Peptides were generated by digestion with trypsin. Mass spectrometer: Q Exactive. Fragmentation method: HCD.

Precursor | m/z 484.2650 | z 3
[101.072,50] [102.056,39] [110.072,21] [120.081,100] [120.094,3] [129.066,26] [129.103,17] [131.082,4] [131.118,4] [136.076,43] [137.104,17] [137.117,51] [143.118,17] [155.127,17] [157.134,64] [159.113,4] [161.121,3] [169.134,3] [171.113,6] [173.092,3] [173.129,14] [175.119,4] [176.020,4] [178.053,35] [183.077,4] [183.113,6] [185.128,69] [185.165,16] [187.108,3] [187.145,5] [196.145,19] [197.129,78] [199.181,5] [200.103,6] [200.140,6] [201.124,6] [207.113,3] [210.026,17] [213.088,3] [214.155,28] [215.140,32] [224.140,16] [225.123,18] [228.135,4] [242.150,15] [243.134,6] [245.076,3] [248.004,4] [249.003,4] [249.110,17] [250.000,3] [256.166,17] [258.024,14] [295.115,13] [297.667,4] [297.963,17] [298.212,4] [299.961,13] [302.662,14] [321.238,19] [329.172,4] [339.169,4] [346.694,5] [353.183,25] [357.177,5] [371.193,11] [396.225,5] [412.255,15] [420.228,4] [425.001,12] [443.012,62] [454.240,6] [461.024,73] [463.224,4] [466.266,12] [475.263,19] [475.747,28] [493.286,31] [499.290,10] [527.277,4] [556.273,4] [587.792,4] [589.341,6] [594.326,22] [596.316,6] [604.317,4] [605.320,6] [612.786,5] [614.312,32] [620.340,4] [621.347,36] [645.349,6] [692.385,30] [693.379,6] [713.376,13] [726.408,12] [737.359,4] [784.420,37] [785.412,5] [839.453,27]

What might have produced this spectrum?
#1 QIEIQFAQGDR[+10.0083]K[+8.0142] (0.99)

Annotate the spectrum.
a1 at 101.072, Imm-E at 102.056, Imm-F at 120.081, y1-H2O at 137.117, y1 at 155.127, y2++ at 161.121, a2 at 214.155, b2-H2O at 224.140, b2-NH3 at 225.123, b2 at 242.150, y5-NH3++ at 302.662, y2 at 321.238, y6++ at 346.694, b3-H2O at 353.183, b3 at 371.193, y7++ at 420.228, b4-H2O at 466.266, y8-NH3++ at 475.747, y4 at 493.286, b5-H2O at 594.326, y10-H2O++ at 596.316, y5-NH3 at 604.317, y10++ at 605.320, y5 at 621.347, y6 at 692.385, y7 at 839.453

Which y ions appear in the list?
y1, y2, y4, y5, y6, y7 and y10.

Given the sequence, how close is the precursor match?
Referenced to the computed m/z of 484.2638, the error is +2.5 ppm.

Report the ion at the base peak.
m/z 120.081: Imm-F, the immonium ion of phenylalanine.